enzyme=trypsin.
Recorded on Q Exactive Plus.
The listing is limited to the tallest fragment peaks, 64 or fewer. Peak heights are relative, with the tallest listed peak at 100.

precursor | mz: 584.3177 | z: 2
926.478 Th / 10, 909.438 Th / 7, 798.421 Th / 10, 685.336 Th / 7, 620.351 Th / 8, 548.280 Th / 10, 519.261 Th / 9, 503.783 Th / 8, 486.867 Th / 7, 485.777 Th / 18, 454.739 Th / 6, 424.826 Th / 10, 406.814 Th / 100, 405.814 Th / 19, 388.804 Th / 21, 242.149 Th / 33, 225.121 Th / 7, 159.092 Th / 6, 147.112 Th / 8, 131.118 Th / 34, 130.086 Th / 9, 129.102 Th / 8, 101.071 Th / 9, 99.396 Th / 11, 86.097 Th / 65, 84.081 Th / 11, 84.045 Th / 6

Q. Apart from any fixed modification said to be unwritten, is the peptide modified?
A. Modifications to report: none.

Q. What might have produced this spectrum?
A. LQQLHNTWK
Confidence: 0.99

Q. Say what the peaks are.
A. 84.045 imm Q-NH3, 84.081 imm K-NH3, 86.097 imm L/I, 101.071 imm Q, 129.102 y1-H2O+, 130.086 y1-NH3+, 147.112 y1+, 159.092 imm W, 225.121 b2-NH3+, 242.149 b2+, 454.739 y7-H2O++, 519.261 y8-NH3++, 548.280 y4+, 620.351 b5+, 685.336 y5+, 798.421 y6+, 926.478 y7+

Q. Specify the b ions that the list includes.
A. b2 and b5.

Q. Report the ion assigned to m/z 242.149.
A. The peak at m/z 242.149 is assigned to b2+, which represents the first 2 residues (LQ), charge 1+.

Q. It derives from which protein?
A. Geranylgeranyl transferase type-1 subunit beta (XELAEV_18007995mg, A0A974E2Y0), residues 355 to 363 (other genes whose proteins hold it: 1).